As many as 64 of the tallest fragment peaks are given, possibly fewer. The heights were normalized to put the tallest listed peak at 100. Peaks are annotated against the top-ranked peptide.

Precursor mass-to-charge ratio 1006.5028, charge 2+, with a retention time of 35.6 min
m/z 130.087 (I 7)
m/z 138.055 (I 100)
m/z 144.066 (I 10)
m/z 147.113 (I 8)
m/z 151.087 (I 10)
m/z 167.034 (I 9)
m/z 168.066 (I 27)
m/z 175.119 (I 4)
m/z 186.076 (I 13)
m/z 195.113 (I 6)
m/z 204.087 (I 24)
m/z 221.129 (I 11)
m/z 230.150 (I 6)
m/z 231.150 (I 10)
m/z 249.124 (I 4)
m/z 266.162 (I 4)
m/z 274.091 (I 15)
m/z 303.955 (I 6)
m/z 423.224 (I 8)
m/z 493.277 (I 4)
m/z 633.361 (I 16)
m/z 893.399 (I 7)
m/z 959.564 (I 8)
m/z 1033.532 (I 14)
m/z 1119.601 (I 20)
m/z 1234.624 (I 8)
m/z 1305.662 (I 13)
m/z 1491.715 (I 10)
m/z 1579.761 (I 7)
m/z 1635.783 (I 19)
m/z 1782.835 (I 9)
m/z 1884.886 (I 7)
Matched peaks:
1119.601  y9
1635.783  y15
633.361  y5
1305.662  y11
1491.715  y13
1782.835  y16
423.224  y3
147.113  y1
1234.624  y10
959.564  y8
130.087  y1-NH3
893.399  b9
230.150  b2
Candidate: KTFGSGEADC(+57.02)GLRPLFEK
Confidence: 99%
Next best: -
Calculated monoisotopic mass: 2010.9833 Da
Error: +3.8 ppm
Matched intensity: 33%
Bonds covered: 10 of 17
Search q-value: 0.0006
From protein: Prothrombin (F2, F7BFJ1)
Position in protein: 327-344
Measured neutral mass: 2010.991 Da
Termini: one end was not made by the enzyme
Residues the ladder does not order: K1-T2, G4-S5, G6-E7, G11-R13, P14-L15, F16-E17

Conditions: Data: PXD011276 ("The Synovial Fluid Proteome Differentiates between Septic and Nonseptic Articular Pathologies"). Sample origin: Equus caballus. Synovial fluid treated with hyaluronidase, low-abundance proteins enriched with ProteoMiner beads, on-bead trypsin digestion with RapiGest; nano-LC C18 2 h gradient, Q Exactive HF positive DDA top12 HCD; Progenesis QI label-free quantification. The sample: material: synovial fluid; health: osteochondrosis; extract: ProteoMiner low-abundance protein enrichment, on-bead tryptic digest. Proteolysis was carried out with trypsin.